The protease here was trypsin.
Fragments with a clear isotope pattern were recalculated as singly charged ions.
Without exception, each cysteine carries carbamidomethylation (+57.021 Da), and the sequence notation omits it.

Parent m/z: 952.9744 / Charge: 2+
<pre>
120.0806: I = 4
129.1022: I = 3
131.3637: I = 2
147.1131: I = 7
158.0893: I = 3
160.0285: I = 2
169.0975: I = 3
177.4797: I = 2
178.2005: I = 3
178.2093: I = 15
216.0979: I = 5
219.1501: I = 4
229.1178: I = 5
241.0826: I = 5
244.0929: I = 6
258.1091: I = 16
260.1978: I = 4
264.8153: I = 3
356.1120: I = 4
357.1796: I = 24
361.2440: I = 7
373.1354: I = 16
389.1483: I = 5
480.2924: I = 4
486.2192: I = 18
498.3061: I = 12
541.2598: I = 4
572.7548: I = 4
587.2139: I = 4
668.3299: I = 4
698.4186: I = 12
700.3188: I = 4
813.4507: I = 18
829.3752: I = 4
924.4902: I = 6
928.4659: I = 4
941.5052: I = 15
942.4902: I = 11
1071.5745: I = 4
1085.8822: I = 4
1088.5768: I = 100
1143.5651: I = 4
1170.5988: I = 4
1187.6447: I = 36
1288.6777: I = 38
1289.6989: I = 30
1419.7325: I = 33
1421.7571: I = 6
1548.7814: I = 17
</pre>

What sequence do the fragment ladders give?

Converting the precursor at m/z 952.9744 (2+) to neutral mass gives 1903.934 Da.

y ions in order from the C-terminus, measured from water plus a proton (19.018):
y1 147.1131: +128.0953 = K
y2 260.1978: +113.0847 = L/I
y3 361.2440: +101.0462 = T
y4 498.3061: +137.0621 = H
y6 698.4186: +200.1125 = a gap that could be L/I + S, or T + V
y7 813.4507: +115.0321 = D
y8 941.5052: +128.0545 = Q
y9 1088.5768: +147.0716 = F
y10 1187.6447: +99.0679 = V
y11 1288.6777: +101.0330 = T
y12 1419.7325: +131.0548 = M
y13 1548.7814: +129.0489 = E
MH+ - last y ion: 356.16 = residues left unassigned

Beginning at a proton (1.007), read the b ions from the N-terminus:
b2 229.1178: +228.1105 = a gap that could be D + L/I, or E + V, or M + P
b3 357.1796: +128.0618 = Q
b4 486.2192: +129.0396 = E

Together the steps give (228.1105 Da)QEMTVFQD(200.1125 Da)HTLK, with each open stretch written as its mass. Mass does not tell L from I, so L stands for either.

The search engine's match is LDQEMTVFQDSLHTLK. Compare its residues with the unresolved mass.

Gap 228.1105 -> LD (228.111)
Gap 200.1125 -> SL (200.116)
Peptide mass: 1903.935 Da (calculated).

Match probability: 99%
Annotated peaks: 120.0806 [imm(F)]; 129.1022 [y1-H2O]; 147.1131 [y1]; 216.0979 [internal-DQ-CO]; 229.1178 [b2]; 244.0929 [internal-DQ]; 258.1091 [internal-QE]; 260.1978 [y2]; 357.1796 [b3]; 361.2440 [y3]; 373.1354 [internal-DQE]; 389.1483 [internal-QEM]; 480.2924 [y4-H2O]; 486.2192 [b4]; 498.3061 [y4]; 698.4186 [y6]; 813.4507 [y7]; 924.4902 [y8-NH3]; 941.5052 [y8]; 1088.5768 [y9]; 1170.5988 [y10-NH3]; 1187.6447 [y10]; 1288.6777 [y11]; 1419.7325 [y12]; 1548.7814 [y13]